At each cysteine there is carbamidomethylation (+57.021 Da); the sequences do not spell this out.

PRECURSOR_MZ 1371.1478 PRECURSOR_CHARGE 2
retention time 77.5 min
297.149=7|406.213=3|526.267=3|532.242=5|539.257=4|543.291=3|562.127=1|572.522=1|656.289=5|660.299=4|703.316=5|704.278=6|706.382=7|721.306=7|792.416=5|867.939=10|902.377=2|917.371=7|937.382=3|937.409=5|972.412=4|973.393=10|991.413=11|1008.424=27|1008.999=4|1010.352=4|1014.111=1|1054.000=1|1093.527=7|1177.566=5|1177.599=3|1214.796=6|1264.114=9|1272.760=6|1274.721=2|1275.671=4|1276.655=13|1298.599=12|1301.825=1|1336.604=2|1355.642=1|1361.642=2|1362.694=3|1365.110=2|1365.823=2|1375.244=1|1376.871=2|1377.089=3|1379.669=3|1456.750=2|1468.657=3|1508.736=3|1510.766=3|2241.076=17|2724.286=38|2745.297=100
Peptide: TDGNLGYDTAPQFSPTGNLSWLQMK (confidence 90%)
Modifications: none; Calculated mass: 2740.2803 Da; Precursor mass error: +0.3 ppm; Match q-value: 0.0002; Organism: Flavobacterium johnsoniae
Assigned peaks:
| m/z | ion |
|---|---|
| 406.21 | y3 |
| 703.32 | b7-H2O |
| 704.28 | b7-NH3 |
| 721.31 | b7 |
| 792.42 | y6 |
| 937.38 | b9 |
| 991.41 | b10-NH3 |
| 1008.42 | b10 |
| 1177.57 | y21++ |
| 1177.60 | y10 |
| 1508.74 | y13 |
| 2241.08 | y20 |

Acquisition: The sample was prepared from Flavobacterium johnsoniae. Experimental condition: medium: CYE medium. Proteolysis was carried out with trypsin. The data come from timsTOF Pro.